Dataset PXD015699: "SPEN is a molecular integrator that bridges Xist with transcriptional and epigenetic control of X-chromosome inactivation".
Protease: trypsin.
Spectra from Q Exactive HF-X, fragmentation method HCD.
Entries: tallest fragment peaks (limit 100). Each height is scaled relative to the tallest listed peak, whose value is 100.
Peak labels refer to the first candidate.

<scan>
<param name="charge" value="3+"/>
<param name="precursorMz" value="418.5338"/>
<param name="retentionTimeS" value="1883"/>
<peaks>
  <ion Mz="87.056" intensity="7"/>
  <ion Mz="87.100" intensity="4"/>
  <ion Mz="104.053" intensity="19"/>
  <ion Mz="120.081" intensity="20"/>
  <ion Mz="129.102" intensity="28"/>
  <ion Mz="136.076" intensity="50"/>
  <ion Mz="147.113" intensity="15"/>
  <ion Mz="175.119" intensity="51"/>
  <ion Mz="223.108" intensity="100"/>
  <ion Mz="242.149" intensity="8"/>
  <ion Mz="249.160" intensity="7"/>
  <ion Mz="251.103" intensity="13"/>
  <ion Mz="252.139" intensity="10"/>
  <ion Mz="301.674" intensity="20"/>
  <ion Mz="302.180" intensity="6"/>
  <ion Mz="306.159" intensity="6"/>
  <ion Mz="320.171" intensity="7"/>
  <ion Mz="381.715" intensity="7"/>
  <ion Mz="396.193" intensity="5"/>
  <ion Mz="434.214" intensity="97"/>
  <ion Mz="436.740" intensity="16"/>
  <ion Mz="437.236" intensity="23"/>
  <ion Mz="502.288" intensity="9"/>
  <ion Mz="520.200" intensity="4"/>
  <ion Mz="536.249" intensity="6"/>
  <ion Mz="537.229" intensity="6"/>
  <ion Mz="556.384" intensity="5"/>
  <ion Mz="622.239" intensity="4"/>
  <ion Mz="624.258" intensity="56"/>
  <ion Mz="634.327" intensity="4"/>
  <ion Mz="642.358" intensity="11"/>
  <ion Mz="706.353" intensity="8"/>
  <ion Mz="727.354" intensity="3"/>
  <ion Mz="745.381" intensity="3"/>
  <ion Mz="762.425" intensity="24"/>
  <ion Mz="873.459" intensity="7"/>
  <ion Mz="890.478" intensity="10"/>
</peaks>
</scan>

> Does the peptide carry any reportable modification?
Negative.

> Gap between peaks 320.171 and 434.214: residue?
The spacing of 114.043 matches asparagine (N), whose residue mass is 114.043.

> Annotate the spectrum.
ion	m/z
y1+ +R	175.12
y2+ +M	306.16
y4+ +QC	537.23
y5+ +S	624.26
b2+ +YR	320.17
b3+ +N	434.21
y4-NH3+	520.20
immonium N	87.06
immonium M	104.05
immonium Y	136.08

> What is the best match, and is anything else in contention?
YRNPVSQCMR 99%

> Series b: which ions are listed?
b2 and b3.

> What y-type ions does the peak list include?
y1, y2, y4 and y5.